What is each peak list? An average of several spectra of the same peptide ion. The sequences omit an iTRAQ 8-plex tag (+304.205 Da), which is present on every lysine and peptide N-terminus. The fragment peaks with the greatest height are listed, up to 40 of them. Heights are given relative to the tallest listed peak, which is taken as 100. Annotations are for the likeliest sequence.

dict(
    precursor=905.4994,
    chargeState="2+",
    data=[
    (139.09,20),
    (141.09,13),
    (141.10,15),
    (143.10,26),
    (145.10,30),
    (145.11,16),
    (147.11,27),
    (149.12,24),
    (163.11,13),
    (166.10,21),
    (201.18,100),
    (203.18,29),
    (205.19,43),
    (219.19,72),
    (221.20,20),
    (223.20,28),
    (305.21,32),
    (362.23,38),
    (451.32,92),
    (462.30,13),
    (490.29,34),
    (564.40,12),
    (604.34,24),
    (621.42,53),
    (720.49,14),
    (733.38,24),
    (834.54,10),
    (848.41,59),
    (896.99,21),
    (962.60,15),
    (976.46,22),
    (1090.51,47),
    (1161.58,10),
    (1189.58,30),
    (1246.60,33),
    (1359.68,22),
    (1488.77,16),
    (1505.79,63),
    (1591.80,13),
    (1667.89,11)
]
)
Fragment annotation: 305.21 tag ion, 362.23 b1, 451.32 y1, 462.30 a2, 490.29 b2, 564.40 y2, 604.34 b3, 621.42 y3, 720.49 y4, 733.38 b4, 834.54 y5, 848.41 b5, 896.99 p-NH3^2+, 962.60 y6, 976.46 b6, 1090.51 b7, 1161.58 a8, 1189.58 b8, 1246.60 b9, 1359.68 b10
Proposed peptides:
1. GQNEDQNVGIK, probability 99%
Modifications: only the fixed ones
Elemental formula: C62[13C]14H128N22[15N]2O26
Calculated monoisotopic mass: 1808.9842 Da
From protein: Chaperonin GroEL (groEL, P0A6F5)
Species: Escherichia coli
Residues whose order the peaks leave open: none

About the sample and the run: Organism(s): Escherichia coli. Fragmentation mode: HCD.